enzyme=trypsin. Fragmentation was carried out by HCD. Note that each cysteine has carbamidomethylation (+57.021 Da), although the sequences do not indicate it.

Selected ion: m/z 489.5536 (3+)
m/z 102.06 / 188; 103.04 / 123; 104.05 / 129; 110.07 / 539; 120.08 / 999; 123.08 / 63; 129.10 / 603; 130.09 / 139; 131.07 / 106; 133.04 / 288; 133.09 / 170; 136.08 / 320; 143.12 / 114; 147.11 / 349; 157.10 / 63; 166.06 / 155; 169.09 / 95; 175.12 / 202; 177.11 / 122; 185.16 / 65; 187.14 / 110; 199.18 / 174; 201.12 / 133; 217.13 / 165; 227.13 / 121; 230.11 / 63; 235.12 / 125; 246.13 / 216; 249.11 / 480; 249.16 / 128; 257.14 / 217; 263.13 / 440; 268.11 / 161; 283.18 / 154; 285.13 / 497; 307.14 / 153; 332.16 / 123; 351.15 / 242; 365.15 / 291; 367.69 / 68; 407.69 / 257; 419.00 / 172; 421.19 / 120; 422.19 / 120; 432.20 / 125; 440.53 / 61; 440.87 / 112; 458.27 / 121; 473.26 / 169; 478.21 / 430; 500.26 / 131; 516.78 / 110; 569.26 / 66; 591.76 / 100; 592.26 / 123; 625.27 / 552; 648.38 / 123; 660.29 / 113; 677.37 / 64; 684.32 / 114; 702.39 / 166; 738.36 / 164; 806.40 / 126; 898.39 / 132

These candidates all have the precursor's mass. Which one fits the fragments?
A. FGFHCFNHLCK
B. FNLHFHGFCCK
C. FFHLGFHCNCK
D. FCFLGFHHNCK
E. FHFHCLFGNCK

E, that is, FHFHCLFGNCK. b and y ions matched in the spectrum: 3 for A, 3 for B, 5 for C, 5 for D and 13 for E.

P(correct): 99%
Peak labels:
* 120.08 = imm. F
* 129.10 = y(1)-H2O
* 625.27 = y(5)
* 110.07 = imm. H
* 285.13 = b(2)
* 478.21 = y(4)
* 147.11 = y(1)
* 365.15 = b(5) 2+
* 133.04 = imm. C(cam)
* 257.14 = a(2)
* 738.36 = y(6)
* 307.14 = y(2)
* 130.09 = y(1)-NH3
* 898.39 = y(7)
* 432.20 = b(3)
* 592.26 = y(9) 2+ M+1
* 422.19 = internal HFH
* 421.19 = y(3)
* 660.29 = y(10) 2+
* 591.76 = y(9) 2+
* 569.26 = b(4)
* 440.53 = y(10) 3+